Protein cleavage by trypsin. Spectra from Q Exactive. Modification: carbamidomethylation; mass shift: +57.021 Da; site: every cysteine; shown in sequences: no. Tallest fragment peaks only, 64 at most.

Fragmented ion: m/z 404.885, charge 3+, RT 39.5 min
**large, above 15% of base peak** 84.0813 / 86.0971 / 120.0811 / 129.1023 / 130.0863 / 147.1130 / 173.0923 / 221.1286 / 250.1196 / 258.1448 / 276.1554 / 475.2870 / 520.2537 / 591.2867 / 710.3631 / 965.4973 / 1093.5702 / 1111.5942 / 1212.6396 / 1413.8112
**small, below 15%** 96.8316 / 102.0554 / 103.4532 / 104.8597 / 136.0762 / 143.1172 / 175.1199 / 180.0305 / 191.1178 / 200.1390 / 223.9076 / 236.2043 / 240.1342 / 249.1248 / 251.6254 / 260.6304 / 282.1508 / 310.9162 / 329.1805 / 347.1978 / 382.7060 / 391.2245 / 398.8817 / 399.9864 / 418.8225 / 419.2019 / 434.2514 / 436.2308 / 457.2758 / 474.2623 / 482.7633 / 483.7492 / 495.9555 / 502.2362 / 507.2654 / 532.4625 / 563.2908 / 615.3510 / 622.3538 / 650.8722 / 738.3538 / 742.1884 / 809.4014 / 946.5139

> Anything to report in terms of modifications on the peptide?
No modifications to list.

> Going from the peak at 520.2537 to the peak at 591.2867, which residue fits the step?
A difference of 71.0330 is observed; it matches alanine (A), residue mass 71.0371.

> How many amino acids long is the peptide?
10 amino acid residues.

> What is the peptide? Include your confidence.
TFRDAFAKEK
How sure: firm, 99%

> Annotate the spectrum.
ion	m/z
imm K-17	84.0813
imm E	102.0554
imm F	120.0811
y1-18	129.1023
y1-17	130.0863
y1	147.1130
AK internal	200.1390
a2	221.1286
b2	249.1248
b4-18^2	251.6254
y2-18	258.1448
b4^2	260.6304
y2	276.1554
AKE internal	329.1805
y6^2	347.1978
p-18^3	398.8817
FRD internal	419.2019
y4-18	457.2758
y4	475.2870
y8^2	482.7633
b4-18	502.2362
b4	520.2537
a5	563.2908
b5	591.2867
y5	622.3538
a6	710.3631
b6	738.3538
b7	809.4014
y8-18	946.5139
y9-18	1093.5702
y9	1111.5942
p	1212.6396

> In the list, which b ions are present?
b2, b4, b5, b6 and b7.